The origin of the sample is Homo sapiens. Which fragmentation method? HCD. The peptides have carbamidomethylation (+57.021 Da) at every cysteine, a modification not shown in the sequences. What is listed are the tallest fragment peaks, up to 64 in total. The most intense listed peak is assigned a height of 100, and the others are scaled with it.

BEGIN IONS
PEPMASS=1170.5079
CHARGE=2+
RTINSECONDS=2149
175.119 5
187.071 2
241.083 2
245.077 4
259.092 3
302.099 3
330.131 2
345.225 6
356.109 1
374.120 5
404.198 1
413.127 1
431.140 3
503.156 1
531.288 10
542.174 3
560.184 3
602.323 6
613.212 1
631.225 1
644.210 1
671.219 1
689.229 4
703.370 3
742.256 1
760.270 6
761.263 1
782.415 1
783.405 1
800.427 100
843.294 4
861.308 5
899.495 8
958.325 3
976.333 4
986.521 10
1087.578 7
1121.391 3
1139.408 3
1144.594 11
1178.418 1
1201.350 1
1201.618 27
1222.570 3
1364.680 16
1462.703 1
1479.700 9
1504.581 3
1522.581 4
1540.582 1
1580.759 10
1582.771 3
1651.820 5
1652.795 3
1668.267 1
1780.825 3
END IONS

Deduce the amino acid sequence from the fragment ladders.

For precursor m/z 1170.5079 and charge 2+: neutral mass 2339.001 Da.

Reading the y ions from the C-terminus, with water plus a proton (19.018) as the start:
y1 175.119: +156.101 = R
y3 345.225: +170.106 = possibly A + V, or G + L/I (order not shown)
y? 531.288: +186.063 = possibly W, or A + D, or E + G (order not shown)
y? 602.323: +71.035 = A
y? 703.370: +101.047 = T
y? 800.427: +97.057 = P
y? 899.495: +99.068 = V
y? 986.521: +87.026 = S
y? 1087.578: +101.057 = T
y? 1144.594: +57.016 = G
y? 1201.618: +57.024 = G
y? 1364.680: +163.062 = Y
y? 1479.700: +115.020 = D
y? 1580.759: +101.059 = T
y? 1780.825: +200.066 = possibly A + E (order not shown)
The gap from the last y ion to the whole peptide (MH+) is 559.18, which corresponds to unidentified residues

b-ion ladder, read starting at the N-terminus, from a single proton (1.007):
b? 187.071: +186.064 = possibly W, or A + D, or E + G (order not shown)
b? 302.099: +115.028 = D
b? 431.140: +129.041 = E
b? 560.184: +129.044 = E
b? 689.229: +129.045 = E
b? 760.270: +71.041 = A
b? 861.308: +101.038 = T
b? 976.333: +115.025 = D
b? 1139.408: +163.075 = Y
b? 1540.582: +401.174 = unidentified residues

Putting the steps together: <186.064>DEEEATDYGGTSVPTA<186.063><170.106>R. This is not a full sequence.

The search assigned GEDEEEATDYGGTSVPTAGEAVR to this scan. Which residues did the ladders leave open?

- GE: calculated 186.064, observed 186.064
- GE: calculated 186.064, observed 186.063
- AV: calculated 170.106, observed 170.106
Peptide mass: 2339.004 Da (calculated).

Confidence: 0.99
Interpreted peaks: 175.119 y1, 187.071 b2, 241.083 int EE-18, 245.077 int ED, 259.092 int EE, 302.099 b3, 330.131 int EEA, 345.225 y3, 356.109 int EDE-18, 374.120 int EDE, 413.127 b4-18, 431.140 b4, 531.288 y5, 542.174 b5-18, 560.184 b5, 602.323 y6, 671.219 b6-18, 689.229 b6, 703.370 y7, 742.256 b7-18, 760.270 b7, 782.415 y8-18, 783.405 y8-17, 800.427 y8, 843.294 b8-18, 861.308 b8, 899.495 y9, 958.325 b9-18, 976.333 b9, 986.521 y10, 1087.578 y11, 1121.391 b10-18, 1139.408 b10, 1144.594 y12, 1178.418 b11-18, 1201.618 y13, 1364.680 y14, 1462.703 y15-17, 1479.700 y15, 1522.581 b15-18, 1540.582 b15, 1580.759 y16, 1651.820 y17, 1780.825 y18